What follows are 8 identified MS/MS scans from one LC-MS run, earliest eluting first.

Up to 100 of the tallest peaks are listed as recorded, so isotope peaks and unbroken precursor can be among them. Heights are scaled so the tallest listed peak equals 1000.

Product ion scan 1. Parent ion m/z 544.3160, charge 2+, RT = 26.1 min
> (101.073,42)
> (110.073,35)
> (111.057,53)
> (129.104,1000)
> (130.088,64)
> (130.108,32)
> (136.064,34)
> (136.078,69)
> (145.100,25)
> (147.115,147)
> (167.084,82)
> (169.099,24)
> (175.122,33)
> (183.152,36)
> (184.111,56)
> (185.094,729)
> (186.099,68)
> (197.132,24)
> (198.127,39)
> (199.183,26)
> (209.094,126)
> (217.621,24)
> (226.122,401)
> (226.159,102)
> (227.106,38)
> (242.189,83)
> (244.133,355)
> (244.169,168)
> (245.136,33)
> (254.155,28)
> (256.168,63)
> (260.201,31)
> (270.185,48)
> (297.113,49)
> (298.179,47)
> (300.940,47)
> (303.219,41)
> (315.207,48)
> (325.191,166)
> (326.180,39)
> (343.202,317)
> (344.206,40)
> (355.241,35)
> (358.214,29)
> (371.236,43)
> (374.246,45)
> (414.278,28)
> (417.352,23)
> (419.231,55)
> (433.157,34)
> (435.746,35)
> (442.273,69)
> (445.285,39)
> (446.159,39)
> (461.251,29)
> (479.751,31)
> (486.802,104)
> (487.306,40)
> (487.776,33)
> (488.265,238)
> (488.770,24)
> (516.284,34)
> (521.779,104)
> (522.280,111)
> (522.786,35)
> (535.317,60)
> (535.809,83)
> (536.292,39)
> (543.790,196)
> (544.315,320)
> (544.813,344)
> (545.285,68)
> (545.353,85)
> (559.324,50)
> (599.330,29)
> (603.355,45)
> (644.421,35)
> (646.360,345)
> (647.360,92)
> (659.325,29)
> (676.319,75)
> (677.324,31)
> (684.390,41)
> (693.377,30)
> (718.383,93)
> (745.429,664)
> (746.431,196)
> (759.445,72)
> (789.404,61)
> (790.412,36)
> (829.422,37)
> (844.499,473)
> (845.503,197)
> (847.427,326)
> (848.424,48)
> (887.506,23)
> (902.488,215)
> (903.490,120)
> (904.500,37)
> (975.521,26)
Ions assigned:
ion	m/z
y(1) +K	147.115
y(2) +L	260.201
y(3) +N	374.246
y(4) +A	445.285
y(5) +N	559.324
y(6) +S	646.360
y(7) +V	745.429
y(8) +V	844.499
y(9)(2+) +K	486.802
b(2) +DK	244.133
b(3) +V	343.202
b(4) +V	442.273
y(1)-18	129.104
y(1)-17	130.088
b(2)-18	226.122
b(2)-17	227.106
b(3)-18	325.191
a(3)	315.207
a(4)	414.278
p-18(2+)	535.317
p-17(2+)	535.809
p(2+)	544.315
y(1)-18 13C	130.108
b(2) 13C	245.136
b(3) 13C	344.206
y(9)(2+) 13C	487.306
p(2+) 13C	544.813
y(6) 13C	647.360
y(7) 13C	746.431
y(8) 13C	845.503
Proposed peptide: DKVVSNANLK
Reliability: very strong, 99%
Error: +13.0 ppm; Cleavages seen: 9 of 9
Another precursor seems to contribute: LKEDAISNAK/2 at m/z 544.81, with b(2) 242.189, b(3) 371.236, y(4) 419.231, y(6) 603.355, y(7) 718.383, y(8) 847.427, y(9) 975.521

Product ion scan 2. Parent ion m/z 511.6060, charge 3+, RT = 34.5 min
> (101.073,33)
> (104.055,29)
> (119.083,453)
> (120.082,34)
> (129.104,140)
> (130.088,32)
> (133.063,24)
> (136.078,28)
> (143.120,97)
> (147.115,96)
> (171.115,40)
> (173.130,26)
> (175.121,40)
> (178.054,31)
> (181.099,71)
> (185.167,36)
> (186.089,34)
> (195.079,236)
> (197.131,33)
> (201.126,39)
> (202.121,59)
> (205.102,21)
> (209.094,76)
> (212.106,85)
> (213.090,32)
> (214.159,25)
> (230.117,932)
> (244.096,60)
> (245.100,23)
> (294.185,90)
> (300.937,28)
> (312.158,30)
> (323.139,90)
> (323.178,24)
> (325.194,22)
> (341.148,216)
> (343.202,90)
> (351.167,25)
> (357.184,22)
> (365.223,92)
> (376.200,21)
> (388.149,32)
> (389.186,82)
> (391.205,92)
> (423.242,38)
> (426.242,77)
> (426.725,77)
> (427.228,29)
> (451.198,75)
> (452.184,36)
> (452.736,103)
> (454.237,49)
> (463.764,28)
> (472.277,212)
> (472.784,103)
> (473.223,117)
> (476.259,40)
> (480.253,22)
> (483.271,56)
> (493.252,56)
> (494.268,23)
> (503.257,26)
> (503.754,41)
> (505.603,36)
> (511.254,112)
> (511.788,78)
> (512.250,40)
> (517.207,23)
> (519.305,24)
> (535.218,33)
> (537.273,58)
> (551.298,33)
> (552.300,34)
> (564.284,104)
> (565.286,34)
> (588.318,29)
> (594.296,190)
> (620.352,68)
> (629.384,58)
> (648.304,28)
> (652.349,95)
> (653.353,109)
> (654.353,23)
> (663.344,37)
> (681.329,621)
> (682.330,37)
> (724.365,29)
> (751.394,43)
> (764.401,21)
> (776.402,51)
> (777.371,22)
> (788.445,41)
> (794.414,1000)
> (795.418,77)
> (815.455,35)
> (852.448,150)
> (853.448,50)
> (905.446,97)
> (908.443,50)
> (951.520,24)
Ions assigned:
ion	m/z
y(1) +K	147.115
y(3) +PM(+15.99)	391.205
y(4) +K	519.305
y(5) +T	620.352
y(6) +M	751.394
y(6)(2+)	376.200
y(7) +T	852.448
y(7)(2+)	426.725
y(8) +V	951.520
y(8)(2+)	476.259
b(3) +QPD	341.148
y(1)-18	129.104
y(1)-17	130.088
y(7)-64	788.445
y(10)-17(2+)	588.318
b(2)-17	209.094
b(3)-18	323.139
b(4)-18	451.198
b(4)-17	452.184
b(5)-18	564.284
b(7)-18	764.401
a(1)	101.073
p-18(3+)	505.603
M immonium	104.055
y(7)(2+) 13C	427.228
b(5)-18 13C	565.286
y(7) 13C	853.448
Proposed peptide: QPDQIVTMTKPM(+15.99)K
Reliability: very strong, 99%
Error: +14.6 ppm; Cleavages seen: 8 of 12
Another precursor seems to contribute: TQLSGGDAFK/2 at m/z 512.27, with b(2) 230.117, y(2) 294.185, b(3) 343.202, y(3) 365.223, y(4) 480.253, y(5) 537.273, y(6) 594.296, y(7) 681.329, y(8) 794.414

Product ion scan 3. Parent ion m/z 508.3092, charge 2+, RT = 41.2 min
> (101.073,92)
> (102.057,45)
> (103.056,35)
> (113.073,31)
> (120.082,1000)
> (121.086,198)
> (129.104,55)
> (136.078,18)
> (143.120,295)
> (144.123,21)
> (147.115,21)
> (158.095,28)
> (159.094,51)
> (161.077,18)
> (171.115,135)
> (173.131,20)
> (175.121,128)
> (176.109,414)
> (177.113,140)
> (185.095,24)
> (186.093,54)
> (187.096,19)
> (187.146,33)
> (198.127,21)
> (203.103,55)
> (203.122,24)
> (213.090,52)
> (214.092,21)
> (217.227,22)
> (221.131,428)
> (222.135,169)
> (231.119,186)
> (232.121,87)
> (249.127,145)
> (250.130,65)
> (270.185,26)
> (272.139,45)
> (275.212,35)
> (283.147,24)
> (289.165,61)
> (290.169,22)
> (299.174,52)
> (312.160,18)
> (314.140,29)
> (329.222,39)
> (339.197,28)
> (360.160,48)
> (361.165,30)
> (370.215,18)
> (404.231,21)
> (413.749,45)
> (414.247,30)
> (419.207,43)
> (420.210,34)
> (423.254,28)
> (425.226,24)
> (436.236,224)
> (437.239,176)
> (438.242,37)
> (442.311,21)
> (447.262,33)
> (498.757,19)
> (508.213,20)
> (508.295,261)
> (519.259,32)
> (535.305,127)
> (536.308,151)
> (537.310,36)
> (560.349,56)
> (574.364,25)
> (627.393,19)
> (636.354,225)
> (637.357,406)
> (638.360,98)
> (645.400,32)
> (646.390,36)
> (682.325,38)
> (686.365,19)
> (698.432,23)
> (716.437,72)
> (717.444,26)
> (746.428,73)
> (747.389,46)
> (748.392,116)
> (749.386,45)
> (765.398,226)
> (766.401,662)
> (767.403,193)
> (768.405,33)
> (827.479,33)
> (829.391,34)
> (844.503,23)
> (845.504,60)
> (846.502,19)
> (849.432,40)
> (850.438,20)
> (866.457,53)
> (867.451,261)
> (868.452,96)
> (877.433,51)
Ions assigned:
ion	m/z
y(5)	574.364
y(6) +A	645.400
y(7) +A	716.437
y(8) +Q	844.503
b(2) +GL	171.115
b(3) +Q	299.174
b(4) +A	370.215
y(3)-18	329.222
y(4)-18	442.311
y(6)-18	627.393
y(7)-18	698.432
y(8)-17	827.479
y(8)-18(2+)	413.749
a(2)	143.120
Q immonium	101.073
a(2) 13C	144.123
y(8)-18(2+) 13C	414.247
y(7) 13C	717.444
y(8) 13C	845.504
y(8) 13C2	846.502
Proposed peptide: GLQAANISKL via the M+1 peak
Reliability: strong, 85%
Cleavages seen: 4 of 9
Another precursor seems to contribute: FTETVFNR/2 at m/z 507.26, with y(1) 175.121, b(2) 249.127, y(2) 289.165, y(3) 436.236, y(4) 535.305, y(5) 636.354, y(6) 765.398

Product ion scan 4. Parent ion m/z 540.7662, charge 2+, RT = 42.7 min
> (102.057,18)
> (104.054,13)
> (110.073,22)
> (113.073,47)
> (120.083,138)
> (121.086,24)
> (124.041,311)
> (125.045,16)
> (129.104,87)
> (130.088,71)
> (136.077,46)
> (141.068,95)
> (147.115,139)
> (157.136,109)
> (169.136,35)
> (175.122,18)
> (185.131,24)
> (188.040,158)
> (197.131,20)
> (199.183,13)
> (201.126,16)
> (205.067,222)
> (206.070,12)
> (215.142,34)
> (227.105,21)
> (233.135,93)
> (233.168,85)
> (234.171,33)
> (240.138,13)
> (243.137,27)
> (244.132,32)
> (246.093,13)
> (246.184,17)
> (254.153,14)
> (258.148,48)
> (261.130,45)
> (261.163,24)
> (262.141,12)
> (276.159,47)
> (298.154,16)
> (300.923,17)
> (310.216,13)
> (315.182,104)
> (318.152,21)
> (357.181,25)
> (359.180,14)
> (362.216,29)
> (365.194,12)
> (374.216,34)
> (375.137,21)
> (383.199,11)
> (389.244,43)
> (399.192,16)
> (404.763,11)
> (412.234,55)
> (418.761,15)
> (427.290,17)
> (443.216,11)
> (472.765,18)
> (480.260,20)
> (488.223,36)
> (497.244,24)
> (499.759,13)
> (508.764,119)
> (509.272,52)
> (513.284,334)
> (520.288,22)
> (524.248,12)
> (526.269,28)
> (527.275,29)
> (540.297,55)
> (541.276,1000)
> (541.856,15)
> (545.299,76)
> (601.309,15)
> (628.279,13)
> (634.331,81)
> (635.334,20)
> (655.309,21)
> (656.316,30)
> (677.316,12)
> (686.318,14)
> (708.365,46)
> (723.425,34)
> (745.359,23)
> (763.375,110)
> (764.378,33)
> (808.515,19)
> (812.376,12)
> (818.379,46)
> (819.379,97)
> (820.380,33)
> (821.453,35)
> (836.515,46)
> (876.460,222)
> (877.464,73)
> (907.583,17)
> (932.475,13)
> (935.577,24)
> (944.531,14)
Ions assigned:
ion	m/z
y(1) +K	147.115
y(2) +E	276.159
y(3) +L	389.244
y(4) +M	520.288
y(5) +N	634.331
y(6) +E	763.375
y(7) +L	876.460
b(2) +GM(+15.99)	205.067
b(3) +L	318.152
y(1)-18	129.104
y(1)-17	130.088
y(2)-18	258.148
y(6)-18	745.359
b(2)-64	141.068
b(3)-64	254.153
b(4)-64	383.199
b(5)-64	497.244
b(6)-64	628.279
p-64(2+)	508.764
int. LEN	357.181
int. NML	359.180
int. ENM	375.137
int. LENM	488.223
E immonium	102.057
M immonium	104.054
b(2) 13C	206.070
y(5) 13C	635.334
y(6) 13C	764.378
y(7) 13C	877.464
Proposed peptide: GM(+15.99)LENMLEK
Reliability: very strong, 99%
Error: +17.3 ppm; Cleavages seen: 7 of 8
Another precursor seems to contribute: M(+15.99)LLYPSVDK/2 at m/z 541.29, with b(2) 261.130, y(2) 262.141, b(3) 374.216, y(5) 545.299, y(6) 708.365, y(7) 821.453

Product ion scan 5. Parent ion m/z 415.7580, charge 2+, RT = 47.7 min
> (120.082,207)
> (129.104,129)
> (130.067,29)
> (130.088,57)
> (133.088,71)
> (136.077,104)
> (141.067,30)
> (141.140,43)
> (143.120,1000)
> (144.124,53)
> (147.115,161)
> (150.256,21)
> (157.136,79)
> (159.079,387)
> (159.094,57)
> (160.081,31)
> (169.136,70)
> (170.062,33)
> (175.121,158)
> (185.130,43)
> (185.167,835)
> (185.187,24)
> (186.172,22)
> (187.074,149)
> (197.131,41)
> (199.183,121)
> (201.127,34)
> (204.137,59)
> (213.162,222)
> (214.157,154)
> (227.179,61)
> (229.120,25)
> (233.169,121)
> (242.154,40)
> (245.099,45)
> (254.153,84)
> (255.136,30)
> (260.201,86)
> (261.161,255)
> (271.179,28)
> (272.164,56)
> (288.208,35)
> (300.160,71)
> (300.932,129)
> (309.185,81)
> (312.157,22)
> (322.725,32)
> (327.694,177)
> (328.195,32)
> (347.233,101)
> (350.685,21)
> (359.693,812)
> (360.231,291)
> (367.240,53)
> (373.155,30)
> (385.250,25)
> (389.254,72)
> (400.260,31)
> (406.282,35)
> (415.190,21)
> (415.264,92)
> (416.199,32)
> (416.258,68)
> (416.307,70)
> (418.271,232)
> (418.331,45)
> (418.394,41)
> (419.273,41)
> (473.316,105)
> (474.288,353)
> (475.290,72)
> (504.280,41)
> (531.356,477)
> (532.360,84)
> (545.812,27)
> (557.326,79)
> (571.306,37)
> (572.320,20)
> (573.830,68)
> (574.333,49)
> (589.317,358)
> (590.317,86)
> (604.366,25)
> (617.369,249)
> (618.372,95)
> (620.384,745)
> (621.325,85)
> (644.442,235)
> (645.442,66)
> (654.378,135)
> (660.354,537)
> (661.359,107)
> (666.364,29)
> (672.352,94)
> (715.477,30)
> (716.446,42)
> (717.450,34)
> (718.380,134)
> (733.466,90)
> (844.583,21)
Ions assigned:
ion	m/z
y(1) +K	147.115
y(2) +L	260.201
y(3) +S	347.233
y(4) +A	418.271
y(5) +I	531.356
y(6) +I	644.442
y(6)(2+)	322.725
y(7) +A	715.477
b(2) +DA	187.074
b(3) +I	300.160
y(1)-18	129.104
y(1)-17	130.088
y(4)-18	400.260
y(4)-17(2+)	201.127
a(2)	159.079
a(3)	272.164
a(2) 13C	160.081
y(4) 13C	419.273
y(5) 13C	532.360
y(6) 13C	645.442
Proposed peptide: DAIIASLK
Reliability: very strong, 99%
Error: +12.7 ppm; Cleavages seen: 7 of 7

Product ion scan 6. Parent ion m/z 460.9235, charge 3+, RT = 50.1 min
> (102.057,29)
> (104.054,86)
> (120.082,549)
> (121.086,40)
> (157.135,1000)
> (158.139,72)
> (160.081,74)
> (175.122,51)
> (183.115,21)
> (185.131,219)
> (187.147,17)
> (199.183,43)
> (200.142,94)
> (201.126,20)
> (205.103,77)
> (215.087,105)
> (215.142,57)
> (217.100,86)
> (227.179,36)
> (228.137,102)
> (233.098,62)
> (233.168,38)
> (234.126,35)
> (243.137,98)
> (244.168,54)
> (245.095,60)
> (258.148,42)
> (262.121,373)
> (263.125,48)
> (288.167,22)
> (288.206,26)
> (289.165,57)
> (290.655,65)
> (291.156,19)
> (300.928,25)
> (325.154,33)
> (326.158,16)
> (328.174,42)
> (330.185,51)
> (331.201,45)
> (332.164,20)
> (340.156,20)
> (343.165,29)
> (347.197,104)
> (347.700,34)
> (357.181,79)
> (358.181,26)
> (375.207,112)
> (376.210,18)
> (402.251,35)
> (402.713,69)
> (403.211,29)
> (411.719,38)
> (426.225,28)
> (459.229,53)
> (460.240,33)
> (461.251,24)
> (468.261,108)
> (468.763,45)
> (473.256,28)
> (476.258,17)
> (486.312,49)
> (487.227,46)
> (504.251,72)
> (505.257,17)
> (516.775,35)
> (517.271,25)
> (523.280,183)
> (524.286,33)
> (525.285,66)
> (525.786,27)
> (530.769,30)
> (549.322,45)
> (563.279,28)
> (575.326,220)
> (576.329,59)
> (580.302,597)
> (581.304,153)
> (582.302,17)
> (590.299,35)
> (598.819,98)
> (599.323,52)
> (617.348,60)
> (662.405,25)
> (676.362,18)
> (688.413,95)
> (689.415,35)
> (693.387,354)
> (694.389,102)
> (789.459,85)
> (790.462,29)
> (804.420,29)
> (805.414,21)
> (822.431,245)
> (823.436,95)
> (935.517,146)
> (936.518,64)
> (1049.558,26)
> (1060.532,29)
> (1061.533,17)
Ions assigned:
ion	m/z
y(1) +R	175.122
y(2) +N	289.165
y(3) +H	426.225
y(4) +P	523.280
y(5) +G	580.302
y(5)(2+)	290.655
y(6) +I	693.387
y(6)(2+)	347.197
y(7) +E	822.431
y(7)(2+)	411.719
y(8) +L	935.517
y(8)(2+)	468.261
y(9) +N	1049.558
y(9)(2+)	525.285
y(10)(2+) +F	598.819
b(2) +AI	185.131
y(3)-17(2+)	205.103
y(5)-17	563.279
y(6)-17	676.362
y(7)-18	804.420
y(7)-18(2+)	402.713
y(9)-17(2+)	516.775
a(2)	157.135
int. NL-28	200.142
int. LE-28	215.142
int. NL	228.137
int. FN-28	234.126
int. LE	243.137
int. FN	262.121
int. NLE	357.181
int. IFN	375.207
int. FNLE	504.251
E immonium	102.057
F immonium	120.082
F immonium 13C	121.086
a(2) 13C	158.139
int. FN 13C	263.125
y(5)(2+) 13C	291.156
y(6)(2+) 13C	347.700
int. NLE 13C	358.181
int. IFN 13C	376.210
y(7)-18(2+) 13C	403.211
y(8)(2+) 13C	468.763
int. FNLE 13C	505.257
y(4) 13C	524.286
y(9)(2+) 13C	525.786
y(5) 13C	581.304
y(10)(2+) 13C	599.323
y(6) 13C	694.389
y(7) 13C	823.436
y(8) 13C	936.518
Proposed peptide: AIFNLEIGPHNR
Reliability: very strong, 99%
Error: +12.8 ppm; Cleavages seen: 10 of 11

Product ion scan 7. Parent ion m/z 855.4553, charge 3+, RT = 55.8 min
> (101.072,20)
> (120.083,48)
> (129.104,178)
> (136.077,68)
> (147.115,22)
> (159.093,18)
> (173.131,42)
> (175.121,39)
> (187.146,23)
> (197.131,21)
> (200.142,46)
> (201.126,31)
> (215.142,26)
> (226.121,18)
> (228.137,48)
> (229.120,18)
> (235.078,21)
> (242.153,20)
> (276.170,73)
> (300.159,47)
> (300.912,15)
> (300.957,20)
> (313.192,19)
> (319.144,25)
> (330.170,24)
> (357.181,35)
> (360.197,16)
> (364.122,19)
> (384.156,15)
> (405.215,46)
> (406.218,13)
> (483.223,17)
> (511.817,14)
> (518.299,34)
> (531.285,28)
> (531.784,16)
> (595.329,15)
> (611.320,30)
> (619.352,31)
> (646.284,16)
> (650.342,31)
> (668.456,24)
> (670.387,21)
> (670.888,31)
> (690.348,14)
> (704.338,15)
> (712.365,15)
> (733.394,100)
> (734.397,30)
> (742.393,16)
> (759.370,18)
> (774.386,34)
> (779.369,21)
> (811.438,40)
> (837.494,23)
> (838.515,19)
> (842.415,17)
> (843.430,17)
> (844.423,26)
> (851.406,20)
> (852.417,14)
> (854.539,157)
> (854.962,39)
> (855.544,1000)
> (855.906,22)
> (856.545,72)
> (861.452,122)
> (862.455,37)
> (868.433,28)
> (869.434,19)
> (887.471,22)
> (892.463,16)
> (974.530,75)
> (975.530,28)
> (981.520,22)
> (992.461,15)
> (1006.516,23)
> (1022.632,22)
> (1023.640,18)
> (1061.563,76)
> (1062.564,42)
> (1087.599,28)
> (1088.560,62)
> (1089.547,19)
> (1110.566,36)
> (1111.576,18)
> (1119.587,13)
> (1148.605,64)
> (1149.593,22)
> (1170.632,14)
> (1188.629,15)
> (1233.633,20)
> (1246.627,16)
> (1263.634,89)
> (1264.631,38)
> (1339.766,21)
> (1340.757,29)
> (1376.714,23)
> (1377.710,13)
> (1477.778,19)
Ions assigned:
ion	m/z
y(1) +R	175.121
y(2) +T	276.170
y(3) +E	405.215
y(4) +L	518.299
y(5) +T	619.352
y(6) +N	733.394
y(7) +Q	861.452
y(8) +L	974.530
y(9) +S	1061.563
y(9)(2+)	531.285
y(10) +S	1148.605
y(11) +D	1263.634
y(12) +L	1376.714
y(13) +T	1477.778
b(2) +TV	201.126
b(5)(2+) +KPG	242.153
b(7) +ND	712.365
b(8) +V	811.438
b(10) +YL	1087.599
b(11) +T	1188.629
y(7)-18	843.430
y(7)-17	844.423
b(11)-18	1170.632
a(2)	173.131
int. LT-28	187.146
int. LT-18	197.131
int. LT	215.142
int. LD	229.120
int. TLD	330.170
int. PGND	384.156
int. PGNDV	483.223
Q immonium	101.072
Y immonium	136.077
y(3) 13C	406.218
y(9)(2+) 13C	531.784
y(6) 13C	734.397
y(7) 13C	862.455
y(8) 13C	975.530
y(9) 13C	1062.564
y(11) 13C	1264.631
y(12) 13C	1377.710
Proposed peptide: TVKPGNDVYLTLDSSLQNTLETR
Reliability: very strong, 99%
Error: +12.1 ppm; Cleavages seen: 17 of 22
Another precursor seems to contribute: M(+15.99)SELNLNIEPMQFK/2 at m/z 855.43, with y(1) 147.115, b(2) 235.078, b(3) 364.122, y(5) 650.342, b(6) 704.338, y(8) 1006.516

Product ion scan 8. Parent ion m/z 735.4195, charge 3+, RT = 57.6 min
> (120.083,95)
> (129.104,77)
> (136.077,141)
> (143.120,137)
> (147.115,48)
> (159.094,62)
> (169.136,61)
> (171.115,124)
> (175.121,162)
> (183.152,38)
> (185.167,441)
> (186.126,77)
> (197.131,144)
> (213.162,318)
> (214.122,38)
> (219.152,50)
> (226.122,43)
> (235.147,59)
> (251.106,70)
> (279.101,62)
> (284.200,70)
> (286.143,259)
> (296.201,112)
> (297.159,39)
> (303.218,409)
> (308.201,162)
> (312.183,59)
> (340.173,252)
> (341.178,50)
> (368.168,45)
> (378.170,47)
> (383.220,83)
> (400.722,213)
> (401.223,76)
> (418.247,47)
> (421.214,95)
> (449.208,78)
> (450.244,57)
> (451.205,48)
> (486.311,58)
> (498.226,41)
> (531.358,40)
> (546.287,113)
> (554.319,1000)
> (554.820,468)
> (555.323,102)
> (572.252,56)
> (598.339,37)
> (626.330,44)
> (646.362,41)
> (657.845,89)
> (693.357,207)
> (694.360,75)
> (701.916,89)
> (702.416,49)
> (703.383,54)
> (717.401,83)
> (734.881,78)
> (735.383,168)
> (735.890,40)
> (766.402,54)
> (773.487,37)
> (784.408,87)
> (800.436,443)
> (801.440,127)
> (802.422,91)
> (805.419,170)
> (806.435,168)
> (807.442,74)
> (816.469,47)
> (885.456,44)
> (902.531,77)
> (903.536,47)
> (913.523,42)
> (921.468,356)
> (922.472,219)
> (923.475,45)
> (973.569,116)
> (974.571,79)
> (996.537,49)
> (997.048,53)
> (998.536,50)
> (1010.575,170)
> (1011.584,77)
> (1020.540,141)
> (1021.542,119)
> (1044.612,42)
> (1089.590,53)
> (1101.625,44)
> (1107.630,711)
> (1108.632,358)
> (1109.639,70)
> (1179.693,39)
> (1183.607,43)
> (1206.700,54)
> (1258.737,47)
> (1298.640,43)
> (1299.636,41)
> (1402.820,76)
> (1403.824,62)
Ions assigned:
ion	m/z
y(1) +R	175.121
y(2) +K	303.218
y(3) +D	418.247
y(5) +ID	646.362
y(6) +G	703.383
y(7) +P	800.436
y(7)(2+)	400.722
y(8) +I	913.523
y(9) +P	1010.575
y(10) +P	1107.630
y(10)(2+)	554.319
y(11) +V	1206.700
y(13) +PV	1402.820
y(13)(2+)	701.916
y(19)(2+)	996.537
b(2) +LV	213.162
b(3) +A	284.200
b(8)	802.422
b(10) +PV	998.536
b(8)-18	784.408
a(2)	185.167
int. VA-28	143.120
int. PV-28	169.136
int. VA	171.115
int. PV	197.131
int. GID	286.143
int. PVV	296.201
int. PPI	308.201
int. PGIDD	498.226
W immonium	159.094
y(7)(2+) 13C	401.223
y(10)(2+) 13C	554.820
y(10)(2+) 13C2	555.323
y(13)(2+) 13C	702.416
y(7) 13C	801.440
y(9) 13C	1011.584
y(10) 13C	1108.632
y(10) 13C2	1109.639
y(13) 13C	1403.824
Proposed peptide: LVASTGSWPVVPPIPGIDDKR
Reliability: very strong, 99%
Error: +16.6 ppm; Cleavages seen: 13 of 20

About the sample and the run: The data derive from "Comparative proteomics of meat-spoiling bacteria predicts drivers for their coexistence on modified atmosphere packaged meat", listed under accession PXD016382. Sample details: material: bacterial cells; medium: meat simulation medium; time: exponential growth phase. The digest was prepared with trypsin. The mass spectrometer used was Q Exactive HF-X, with HCD as the fragmentation method.